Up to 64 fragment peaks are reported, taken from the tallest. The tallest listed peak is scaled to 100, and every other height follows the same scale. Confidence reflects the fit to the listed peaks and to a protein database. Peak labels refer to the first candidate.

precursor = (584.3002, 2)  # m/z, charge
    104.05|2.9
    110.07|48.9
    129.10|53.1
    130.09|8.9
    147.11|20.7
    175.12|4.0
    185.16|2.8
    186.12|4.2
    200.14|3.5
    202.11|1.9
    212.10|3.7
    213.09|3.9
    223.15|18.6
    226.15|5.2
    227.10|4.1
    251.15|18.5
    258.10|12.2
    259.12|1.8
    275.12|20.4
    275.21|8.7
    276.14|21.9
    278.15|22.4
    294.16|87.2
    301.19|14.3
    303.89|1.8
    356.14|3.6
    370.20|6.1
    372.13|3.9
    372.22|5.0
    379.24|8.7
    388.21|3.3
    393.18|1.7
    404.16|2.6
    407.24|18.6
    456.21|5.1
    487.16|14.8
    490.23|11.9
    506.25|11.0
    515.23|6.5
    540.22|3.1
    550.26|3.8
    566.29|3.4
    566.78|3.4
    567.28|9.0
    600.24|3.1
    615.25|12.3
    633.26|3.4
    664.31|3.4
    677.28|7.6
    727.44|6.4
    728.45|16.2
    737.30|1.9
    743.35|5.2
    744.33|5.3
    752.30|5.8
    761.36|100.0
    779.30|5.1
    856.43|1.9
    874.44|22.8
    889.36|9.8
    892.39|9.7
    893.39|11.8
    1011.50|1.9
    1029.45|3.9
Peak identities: 147.11 -> y1; 275.21 -> y2; 550.26 -> y4; 664.31 -> y5; 761.36 -> y6; 874.44 -> y7; 1011.50 -> y8; 506.25 -> y8^2+; 294.16 -> b3; 407.24 -> b4; 893.39 -> b8; 130.09 -> y1-NH3; 372.22 -> y3-H2O; 743.35 -> y6-H2O; 744.33 -> y6-NH3; 856.43 -> y7-H2O; 276.14 -> b3-H2O; 129.10 -> a2; 379.24 -> a4; 212.10 -> internal-PN; 223.15 -> internal-HI-CO; 251.15 -> internal-HI; 372.13 -> internal-PNC[Carbamidomethyl]; 404.16 -> internal-C[Carbamidomethyl]DK; 487.16 -> internal-PNC[Carbamidomethyl]D; 615.25 -> internal-PNC[Carbamidomethyl]DK; 110.07 -> imm H
Best hit: GVHIPNC[Carbamidomethyl]DKK
Match probability: 99%
Mods: carbamidomethylation on C7; Chemical formula: C49H82N16O15S; Calculated mass: 1166.5866 Da; Mass error: -0.7 ppm; Matched intensity: 69%; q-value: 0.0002; Source protein: Insulin-like growth factor-binding protein 3 (IGFBP3, P17936); Species: Homo sapiens

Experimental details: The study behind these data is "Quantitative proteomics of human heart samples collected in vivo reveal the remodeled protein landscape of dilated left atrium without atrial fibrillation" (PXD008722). Sample species: Homo sapiens. Conditions of this sample: material: right atrium biopsy; clinical group: mitral valve regurgitation; fraction: 12. Digestion protease: trypsin. Recorded with HCD fragmentation (instrument: Q Exactive).